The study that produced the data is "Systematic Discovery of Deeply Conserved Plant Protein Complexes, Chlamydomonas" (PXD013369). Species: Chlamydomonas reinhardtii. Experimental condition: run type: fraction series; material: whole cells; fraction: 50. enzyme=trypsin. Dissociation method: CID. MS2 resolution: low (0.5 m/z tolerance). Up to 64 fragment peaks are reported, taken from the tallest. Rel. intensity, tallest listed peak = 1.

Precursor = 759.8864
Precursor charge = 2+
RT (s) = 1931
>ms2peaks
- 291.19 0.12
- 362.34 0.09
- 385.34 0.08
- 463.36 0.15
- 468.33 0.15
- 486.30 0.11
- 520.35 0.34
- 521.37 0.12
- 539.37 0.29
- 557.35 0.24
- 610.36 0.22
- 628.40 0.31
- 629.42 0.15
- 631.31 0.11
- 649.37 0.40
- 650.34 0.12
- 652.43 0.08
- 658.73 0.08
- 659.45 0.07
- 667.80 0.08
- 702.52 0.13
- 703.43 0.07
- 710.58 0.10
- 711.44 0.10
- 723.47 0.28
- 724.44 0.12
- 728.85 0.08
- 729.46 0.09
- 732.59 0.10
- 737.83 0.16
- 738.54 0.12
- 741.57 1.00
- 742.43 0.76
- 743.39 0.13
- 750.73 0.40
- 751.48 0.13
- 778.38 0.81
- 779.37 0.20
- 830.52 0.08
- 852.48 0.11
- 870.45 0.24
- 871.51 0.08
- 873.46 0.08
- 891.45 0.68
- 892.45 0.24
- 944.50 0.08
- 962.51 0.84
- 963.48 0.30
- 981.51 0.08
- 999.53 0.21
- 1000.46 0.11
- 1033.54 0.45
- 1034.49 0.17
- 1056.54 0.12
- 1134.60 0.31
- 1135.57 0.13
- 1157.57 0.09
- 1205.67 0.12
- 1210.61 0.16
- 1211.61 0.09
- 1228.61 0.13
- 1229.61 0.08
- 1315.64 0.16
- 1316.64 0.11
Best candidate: LAEATAALEEGTASGK
Estimated probability: 0.99
Not ruled out: none
Backbone bonds with an ion: 13 of 15; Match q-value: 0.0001
Peak identities:
291.19: y_3
362.34: y_4
385.34: b_4
463.36: y_5
468.33: b_5-H2O
486.30: b_5
520.35: y_6
521.37: y_6 M+1
539.37: b_6-H2O
557.35: b_6
610.36: b_7-H2O
628.40: b_7
629.42: b_7 M+1
631.31: y_7-H2O
649.37: y_7
650.34: y_7 M+1
667.80: y_14²⁺
723.47: b_8-H2O
724.44: b_8-H2O M+1
741.57: b_8
750.73: precursor-H2O²⁺
778.38: y_8
779.37: y_8 M+1
852.48: b_9-H2O
870.45: b_9
871.51: b_9 M+1
873.46: y_9-H2O
891.45: y_9
892.45: y_9 M+1
944.50: y_10-H2O
962.51: y_10
963.48: y_10 M+1
981.51: b_10-H2O
999.53: b_10
1000.46: b_10 M+1
1033.54: y_11
1034.49: y_11 M+1
1056.54: b_11
1134.60: y_12
1135.57: y_12 M+1
1157.57: b_12
1205.67: y_13
1210.61: b_13-H2O
1211.61: b_13-H2O M+1
1228.61: b_13
1229.61: b_13 M+1
1315.64: b_14